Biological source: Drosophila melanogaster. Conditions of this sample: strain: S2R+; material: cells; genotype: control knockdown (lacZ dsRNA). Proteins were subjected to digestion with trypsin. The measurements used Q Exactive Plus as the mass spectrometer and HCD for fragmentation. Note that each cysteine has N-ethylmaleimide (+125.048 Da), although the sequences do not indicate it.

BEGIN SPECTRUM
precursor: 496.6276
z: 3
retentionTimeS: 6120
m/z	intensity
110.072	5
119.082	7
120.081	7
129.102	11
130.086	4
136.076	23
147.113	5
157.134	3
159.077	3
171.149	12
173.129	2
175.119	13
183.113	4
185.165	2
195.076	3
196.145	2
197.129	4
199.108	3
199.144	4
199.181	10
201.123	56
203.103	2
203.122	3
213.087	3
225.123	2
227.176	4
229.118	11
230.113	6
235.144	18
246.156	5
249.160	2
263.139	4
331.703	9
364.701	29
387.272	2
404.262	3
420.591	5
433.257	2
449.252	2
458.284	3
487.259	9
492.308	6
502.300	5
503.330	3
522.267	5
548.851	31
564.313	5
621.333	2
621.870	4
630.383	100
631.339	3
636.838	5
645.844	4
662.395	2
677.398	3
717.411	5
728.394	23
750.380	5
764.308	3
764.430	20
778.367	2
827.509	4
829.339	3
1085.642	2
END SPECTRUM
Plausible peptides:
1) DLYIRPNIVTKR - almost certain
Chemical formula: C67H114N20O18
Share of listed intensity explained: 49%
Bonds covered: 8 of 11
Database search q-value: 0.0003
From protein: FACT complex subunit spt16 (dre4, Q8IRG6)
Location: 670-681
Precursor neutral mass: 1486.861 Da
Matched peaks:
| m/z | ion |
|---|---|
| 175.12 | y1 |
| 404.26 | y3 |
| 503.33 | y4 |
| 827.51 | y7 |
| 492.31 | y8 2+ |
| 548.85 | y9 2+ |
| 630.38 | y10 2+ |
| 420.59 | y10 3+ |
| 458.28 | y11 3+ |
| 229.12 | b2 |
| 621.87 | y10-NH3 2+ |
| 487.26 | b4-H2O |
| 201.12 | a2 |
| 433.26 | int YIR |
| 136.08 | imm. Y |